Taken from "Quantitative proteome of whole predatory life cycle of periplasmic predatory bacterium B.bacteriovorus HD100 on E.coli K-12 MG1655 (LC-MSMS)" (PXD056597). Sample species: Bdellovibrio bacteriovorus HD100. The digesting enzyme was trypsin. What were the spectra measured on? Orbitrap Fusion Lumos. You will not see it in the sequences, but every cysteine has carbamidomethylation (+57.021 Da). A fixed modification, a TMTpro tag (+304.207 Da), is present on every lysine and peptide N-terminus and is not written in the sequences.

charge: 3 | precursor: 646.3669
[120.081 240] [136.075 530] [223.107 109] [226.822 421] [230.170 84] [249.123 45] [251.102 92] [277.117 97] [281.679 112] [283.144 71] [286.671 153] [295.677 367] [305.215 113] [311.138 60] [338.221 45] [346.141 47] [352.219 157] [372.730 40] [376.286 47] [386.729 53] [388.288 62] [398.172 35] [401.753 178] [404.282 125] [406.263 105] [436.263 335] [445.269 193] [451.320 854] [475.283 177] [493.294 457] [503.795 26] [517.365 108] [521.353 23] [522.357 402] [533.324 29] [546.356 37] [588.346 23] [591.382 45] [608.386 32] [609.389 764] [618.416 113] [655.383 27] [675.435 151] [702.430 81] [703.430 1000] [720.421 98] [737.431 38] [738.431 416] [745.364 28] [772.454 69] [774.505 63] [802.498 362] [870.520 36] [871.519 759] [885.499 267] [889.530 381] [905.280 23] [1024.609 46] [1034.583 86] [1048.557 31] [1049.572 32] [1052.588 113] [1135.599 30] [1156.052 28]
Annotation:
451.32  y1+
522.36  y2+
609.39  y3+
738.43  y4+
885.50  y5+
1048.56  y6+
1135.60  y7+
406.26  b1+
493.29  b2+
703.43  b4+
802.50  b5+
889.53  b6+
1052.59  b7+
591.38  y3-H2O+
720.42  y4-H2O+
475.28  b2-H2O+
871.52  b6-H2O+
1034.58  b7-H2O+
675.44  a4+
774.51  a5+
223.11  internal-SY-CO
249.12  internal-FE-CO
251.10  internal-SY
277.12  internal-FE
283.14  internal-YF-CO
311.14  internal-YF
398.17  internal-SYF
120.08  Imm-F
136.08  Imm-Y
305.22  tag ion
Potential peptides:
#1 TSPIVSYFESAK (99%)
Modifications: only the fixed ones
Theoretical neutral mass: 1936.0803 Da
Error: -0.7 ppm
Explained intensity: 71%
Backbone bonds with an ion: 10 of 11
Organism: Bdellovibrio bacteriovorus
Order not shown by the fragments: P3-I4